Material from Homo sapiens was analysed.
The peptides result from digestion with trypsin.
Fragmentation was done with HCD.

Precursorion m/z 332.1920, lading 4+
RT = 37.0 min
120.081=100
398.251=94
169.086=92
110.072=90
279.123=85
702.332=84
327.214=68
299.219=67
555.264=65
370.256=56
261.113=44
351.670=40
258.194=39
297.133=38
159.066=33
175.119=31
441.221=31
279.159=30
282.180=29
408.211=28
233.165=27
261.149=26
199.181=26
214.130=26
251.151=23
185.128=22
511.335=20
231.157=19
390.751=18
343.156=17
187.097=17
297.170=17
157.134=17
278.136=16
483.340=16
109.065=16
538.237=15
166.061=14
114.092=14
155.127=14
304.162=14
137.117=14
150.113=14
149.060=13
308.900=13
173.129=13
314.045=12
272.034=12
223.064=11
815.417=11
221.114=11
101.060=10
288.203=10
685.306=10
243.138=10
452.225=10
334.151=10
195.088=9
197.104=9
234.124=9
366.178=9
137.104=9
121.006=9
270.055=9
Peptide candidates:
- RGIALIFNHER	99%
PTMs: none; Chemical formula: C59H96N20O15; Theoretical neutral mass: 1324.7364 Da; Precursor mass error: +1.9 ppm; Matched intensity: 54%; Bonds covered: 9 of 10; Taxon: Homo sapiens; Observed mass: 1324.739 Da; Order taken from the database: R1-G2
Annotated peaks: 120.081 immonium F, 398.251 b4, 110.072 immonium H, 702.332 y5, 327.214 b3, 299.219 a3, 555.264 y4, 370.256 a4, 351.670 y5^2+, 175.119 y1, 441.221 y3, 408.211 y6^2+, 214.130 b2, 185.128 int(IA), 511.335 b5, 343.156 y5-NH3^2+, 157.134 int(IA-CO), 278.136 y4^2+, 483.340 a5, 538.237 y4-NH3, 304.162 y2, 815.417 y6, 221.114 y3^2+, 685.306 y5-NH3, 197.104 b2-NH3